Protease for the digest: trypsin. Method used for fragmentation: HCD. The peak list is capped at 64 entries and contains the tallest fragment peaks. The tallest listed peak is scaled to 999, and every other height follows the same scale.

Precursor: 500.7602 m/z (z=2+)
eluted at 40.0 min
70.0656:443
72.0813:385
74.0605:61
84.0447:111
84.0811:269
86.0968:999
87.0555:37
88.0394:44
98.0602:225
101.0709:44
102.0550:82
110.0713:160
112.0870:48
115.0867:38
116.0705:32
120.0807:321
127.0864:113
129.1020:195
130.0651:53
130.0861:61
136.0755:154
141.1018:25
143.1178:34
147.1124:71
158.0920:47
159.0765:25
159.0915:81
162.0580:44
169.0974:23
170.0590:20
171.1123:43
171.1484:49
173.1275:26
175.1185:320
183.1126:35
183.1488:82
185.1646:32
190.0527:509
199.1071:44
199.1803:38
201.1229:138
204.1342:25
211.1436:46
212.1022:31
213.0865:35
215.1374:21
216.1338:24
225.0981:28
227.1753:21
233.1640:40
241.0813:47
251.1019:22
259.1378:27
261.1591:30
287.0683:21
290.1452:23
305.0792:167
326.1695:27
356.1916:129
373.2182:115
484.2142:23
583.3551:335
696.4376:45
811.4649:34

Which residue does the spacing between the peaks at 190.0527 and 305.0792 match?
A residue mass of 115.0269, that of aspartate (D), matches the observed gap of 115.0265.

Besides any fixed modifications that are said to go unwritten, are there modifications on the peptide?
Yes: acetylation on the N-terminus and oxidation on M1.

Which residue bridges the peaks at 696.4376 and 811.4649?
The gap is 115.0273, which matches aspartate (D), residue mass 115.0269.

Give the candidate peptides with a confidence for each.
(ac)-M(ox)DIPIPTR (confident, 99%)

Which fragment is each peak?
immonium L/I = 86.0968; b1 = 190.0527; immonium P = 70.0656; y5 = 583.3551; y1 = 175.1185; b2 = 305.0792; y3-17 = 356.1916; y3 = 373.2182; int. IP-28 = 183.1488; immonium T = 74.0605; immonium R-17 = 112.0870; b2-64 = 241.0813; y1-17 = 158.0920; int. IP = 211.1436; y6 = 696.4376; int. PT = 199.1071; immonium D = 88.0394; a1 = 162.0580; int. PT-28 = 171.1123; y7 = 811.4649; y2-17 = 259.1378; int. DIP = 326.1695; b2-18 = 287.0683

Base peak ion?
Ion immonium L/I is the peak at m/z 86.0968: the immonium ion of leucine or isoleucine.